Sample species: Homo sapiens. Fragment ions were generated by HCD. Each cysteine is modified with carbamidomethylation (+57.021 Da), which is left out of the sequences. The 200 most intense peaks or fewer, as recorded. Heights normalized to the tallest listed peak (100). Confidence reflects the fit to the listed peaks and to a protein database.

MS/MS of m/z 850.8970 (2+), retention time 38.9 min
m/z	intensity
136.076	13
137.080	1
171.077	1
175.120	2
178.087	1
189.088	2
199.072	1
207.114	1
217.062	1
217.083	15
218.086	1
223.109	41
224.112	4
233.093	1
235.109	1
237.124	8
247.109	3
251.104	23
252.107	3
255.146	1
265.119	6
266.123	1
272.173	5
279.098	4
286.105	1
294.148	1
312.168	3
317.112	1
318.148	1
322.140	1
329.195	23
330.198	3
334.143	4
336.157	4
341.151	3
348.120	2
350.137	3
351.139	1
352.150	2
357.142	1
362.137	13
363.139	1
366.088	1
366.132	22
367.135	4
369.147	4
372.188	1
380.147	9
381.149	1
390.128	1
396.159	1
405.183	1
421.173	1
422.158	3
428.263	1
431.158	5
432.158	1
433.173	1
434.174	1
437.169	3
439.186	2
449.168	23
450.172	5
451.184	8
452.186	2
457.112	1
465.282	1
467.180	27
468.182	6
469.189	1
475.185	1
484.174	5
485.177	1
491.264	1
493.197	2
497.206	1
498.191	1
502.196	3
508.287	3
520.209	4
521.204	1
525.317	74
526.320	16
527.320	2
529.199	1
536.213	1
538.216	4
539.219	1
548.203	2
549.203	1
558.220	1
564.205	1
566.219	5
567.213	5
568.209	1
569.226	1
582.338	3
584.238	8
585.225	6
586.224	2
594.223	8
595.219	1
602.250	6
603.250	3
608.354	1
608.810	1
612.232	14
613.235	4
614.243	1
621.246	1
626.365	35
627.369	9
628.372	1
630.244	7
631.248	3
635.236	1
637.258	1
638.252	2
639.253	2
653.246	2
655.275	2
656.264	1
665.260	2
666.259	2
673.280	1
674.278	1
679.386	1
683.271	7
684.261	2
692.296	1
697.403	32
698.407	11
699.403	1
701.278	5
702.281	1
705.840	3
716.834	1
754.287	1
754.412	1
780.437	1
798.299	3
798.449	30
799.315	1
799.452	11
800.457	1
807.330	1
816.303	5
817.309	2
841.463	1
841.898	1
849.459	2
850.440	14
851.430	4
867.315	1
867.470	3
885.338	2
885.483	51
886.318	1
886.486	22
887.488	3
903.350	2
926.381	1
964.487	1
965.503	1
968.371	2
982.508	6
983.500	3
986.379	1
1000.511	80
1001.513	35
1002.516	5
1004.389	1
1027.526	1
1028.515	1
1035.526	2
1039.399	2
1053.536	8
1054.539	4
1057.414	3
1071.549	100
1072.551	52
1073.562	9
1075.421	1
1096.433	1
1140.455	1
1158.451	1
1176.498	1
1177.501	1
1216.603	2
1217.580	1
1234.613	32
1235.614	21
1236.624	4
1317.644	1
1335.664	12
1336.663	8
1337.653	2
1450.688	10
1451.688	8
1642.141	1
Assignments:
  175.120 y1 +R
  272.173 y2 +P
  329.195 y3 +G
  428.263 y4 +V
  525.317 y5 +P
  626.365 y6 +T
  697.403 y7 +A
  798.449 y8 +T
  885.483 y9 +S
  1000.511 y10 +N[Deamidated]
  1071.549 y11 +A
  1234.613 y12 +Y
  1335.664 y13 +T
  1450.688 y14 +D
  251.104 b2 +SY
  366.132 b3 +D
  467.180 b4 +T
  630.244 b5 +Y
  701.278 b6 +A
  816.303 b7 +N[Deamidated]
  1004.389 b9 +ST
  1075.421 b10 +A
  255.146 y2-NH3
  312.168 y3-NH3
  508.287 y5-NH3
  608.354 y6-H2O
  679.386 y7-H2O
  780.437 y8-H2O
  867.470 y9-H2O
  982.508 y10-H2O
  1053.536 y11-H2O
  1216.603 y12-H2O
  1217.580 y12-NH3
  608.810 y12-H2O++
  1317.644 y13-H2O
  233.093 b2-H2O
  348.120 b3-H2O
  449.168 b4-H2O
  612.232 b5-H2O
  683.271 b6-H2O
  798.299 b7-H2O
  885.338 b8-H2O
  886.318 b8-NH3
  986.379 b9-H2O
  1057.414 b10-H2O
  223.109 a2
  439.186 a4
  602.250 a5
  841.898 prec-H2O++
  171.077 ST-H2O internal
  189.088 ST internal
  199.072 DT-H2O internal
  207.114 YA-CO internal
  217.083 DT internal
  235.109 YA internal
  237.124 TY-CO internal
  247.109 TY-H2O internal
  265.119 TY internal
  279.098 YD internal
  318.148 TYA-H2O internal
  336.157 TYA internal
  350.137 YAN[Deamidated] internal
  362.137 YDT-H2O internal
  380.147 YDT internal
  437.169 YAN[Deamidated]S internal
  451.184 DTYA internal
  136.076 Imm-Y
  137.080 Imm-Y isotope
  218.086 DT internal isotope
  224.112 a2 isotope
  252.107 b2 isotope
  266.123 TY internal isotope
  330.198 y3 isotope
  351.139 YAN[Deamidated] internal isotope
  363.139 YDT-H2O internal isotope
  367.135 b3 isotope
  381.149 YDT internal isotope
  450.172 b4-H2O isotope
  452.186 DTYA internal isotope
  468.182 b4 isotope
  469.189 b4 2nd isotope
  526.320 y5 isotope
  527.320 y5 2nd isotope
  603.250 a5 isotope
  613.235 b5-H2O isotope
  614.243 b5-H2O 2nd isotope
  627.369 y6 isotope
  628.372 y6 2nd isotope
  631.248 b5 isotope
  698.407 y7 isotope
  702.281 b6 isotope
  799.452 y8 isotope
  800.457 y8 2nd isotope
  817.309 b7 isotope
  886.486 y9 isotope
  887.488 y9 2nd isotope
  1001.513 y10 isotope
  1002.516 y10 2nd isotope
  1054.539 y11-H2O isotope
  1072.551 y11 isotope
  1073.562 y11 2nd isotope
  1235.614 y12 isotope
  1236.624 y12 2nd isotope
  1336.663 y13 isotope
  1451.688 y14 isotope
Interpretation: SYDTYAN[Deamidated]STATPVGPR [0.99]
PTMs: deamidation on N7
Chemical formula: C73H109N19O28
Monoisotopic mass: 1699.7689 Da
Error: +6.2 ppm
Share of listed intensity explained: 86%
Protein's organism: Homo sapiens
Precursor neutral mass: 1699.779 Da
Order not fixed by the main ion series: S1-Y2